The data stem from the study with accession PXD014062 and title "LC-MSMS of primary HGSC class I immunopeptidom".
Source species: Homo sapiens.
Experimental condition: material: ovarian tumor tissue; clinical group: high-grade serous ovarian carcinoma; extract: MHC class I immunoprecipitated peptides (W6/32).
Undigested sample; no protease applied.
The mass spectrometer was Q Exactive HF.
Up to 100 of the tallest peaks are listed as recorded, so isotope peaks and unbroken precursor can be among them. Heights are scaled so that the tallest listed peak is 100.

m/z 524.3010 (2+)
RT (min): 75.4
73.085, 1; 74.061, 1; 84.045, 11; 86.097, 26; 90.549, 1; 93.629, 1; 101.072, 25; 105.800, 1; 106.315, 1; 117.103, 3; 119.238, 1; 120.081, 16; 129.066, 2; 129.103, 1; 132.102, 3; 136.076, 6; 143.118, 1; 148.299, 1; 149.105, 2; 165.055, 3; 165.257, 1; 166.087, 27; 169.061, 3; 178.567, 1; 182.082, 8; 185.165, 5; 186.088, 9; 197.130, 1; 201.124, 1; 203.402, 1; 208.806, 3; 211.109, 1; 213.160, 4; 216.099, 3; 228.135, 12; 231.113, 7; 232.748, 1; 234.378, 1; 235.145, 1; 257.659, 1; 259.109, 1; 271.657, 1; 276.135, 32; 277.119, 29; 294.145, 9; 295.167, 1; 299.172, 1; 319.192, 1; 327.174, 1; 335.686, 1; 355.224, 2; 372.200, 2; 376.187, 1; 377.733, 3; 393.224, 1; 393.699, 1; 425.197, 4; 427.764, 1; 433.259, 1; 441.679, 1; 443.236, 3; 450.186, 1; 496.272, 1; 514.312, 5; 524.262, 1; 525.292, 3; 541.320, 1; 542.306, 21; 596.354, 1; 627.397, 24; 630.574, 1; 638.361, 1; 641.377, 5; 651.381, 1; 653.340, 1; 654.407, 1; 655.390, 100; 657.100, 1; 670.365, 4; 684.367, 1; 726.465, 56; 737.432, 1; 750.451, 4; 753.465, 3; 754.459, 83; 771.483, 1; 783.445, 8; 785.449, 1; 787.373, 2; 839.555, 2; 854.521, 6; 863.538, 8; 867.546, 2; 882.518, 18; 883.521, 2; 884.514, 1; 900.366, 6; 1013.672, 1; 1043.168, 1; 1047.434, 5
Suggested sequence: SQRAVLVQF
Chance of being right: 99%
Mass error: +0.2 ppm; Protein: DNA-directed RNA polymerase I subunit RPA49 (POLR1E, Q9GZS1); Species: Homo sapiens; Precursor neutral mass: 1046.587 Da; Order not fixed by the main ion series: S1-Q2
Explained peaks: 655.390 -> b6; 754.459 -> b7; 726.465 -> a7; 276.135 -> y2-H2O; 277.119 -> y2-NH3; 166.087 -> y1; 86.097 -> imm L/I; 101.072 -> imm Q; 627.397 -> a6; 542.306 -> b5; 882.518 -> b8; 120.081 -> imm F; 228.135 -> internal VQ; 84.045 -> imm Q-NH3; 294.145 -> y2; 854.521 -> a8; 185.165 -> internal VL-CO; 514.312 -> a5; 213.160 -> internal VL; 216.099 -> b2; 443.236 -> b4; 377.733 -> b7²⁺; 372.200 -> b3; 883.521 -> b8+i; 638.361 -> b6-NH3; 737.432 -> b7-NH3; 376.187 -> y3-NH3; 271.657 -> b5²⁺; 319.192 -> b6-H2O²⁺